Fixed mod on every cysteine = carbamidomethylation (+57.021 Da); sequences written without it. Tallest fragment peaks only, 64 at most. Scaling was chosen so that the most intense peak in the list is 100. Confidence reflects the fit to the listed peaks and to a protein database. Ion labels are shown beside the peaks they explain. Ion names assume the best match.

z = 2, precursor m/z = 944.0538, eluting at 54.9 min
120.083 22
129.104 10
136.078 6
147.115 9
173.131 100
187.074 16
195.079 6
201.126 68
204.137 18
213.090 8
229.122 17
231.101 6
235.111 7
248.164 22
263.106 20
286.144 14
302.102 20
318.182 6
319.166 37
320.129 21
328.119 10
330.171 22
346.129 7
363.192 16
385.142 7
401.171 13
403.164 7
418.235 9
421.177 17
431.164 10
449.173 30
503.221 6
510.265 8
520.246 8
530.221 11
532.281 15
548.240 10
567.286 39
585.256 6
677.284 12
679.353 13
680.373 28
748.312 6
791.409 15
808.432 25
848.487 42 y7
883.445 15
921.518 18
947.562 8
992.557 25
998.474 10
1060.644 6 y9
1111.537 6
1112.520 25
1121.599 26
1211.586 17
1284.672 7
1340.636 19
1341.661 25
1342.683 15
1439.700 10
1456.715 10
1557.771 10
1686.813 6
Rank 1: TLEIGEALLVPPHQTLR (prob. 60%)

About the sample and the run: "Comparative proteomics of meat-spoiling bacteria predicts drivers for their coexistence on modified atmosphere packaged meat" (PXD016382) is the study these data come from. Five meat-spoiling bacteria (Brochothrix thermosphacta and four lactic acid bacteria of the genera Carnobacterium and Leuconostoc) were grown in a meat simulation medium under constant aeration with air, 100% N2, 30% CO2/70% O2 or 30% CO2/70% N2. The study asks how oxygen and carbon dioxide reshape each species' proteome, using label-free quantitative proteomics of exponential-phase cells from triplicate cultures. Sample conditions: material: bacterial cells; medium: meat simulation medium; time: exponential growth phase. Digestion: trypsin. Mass spectrometer: Q Exactive HF-X. Fragmentation method: HCD.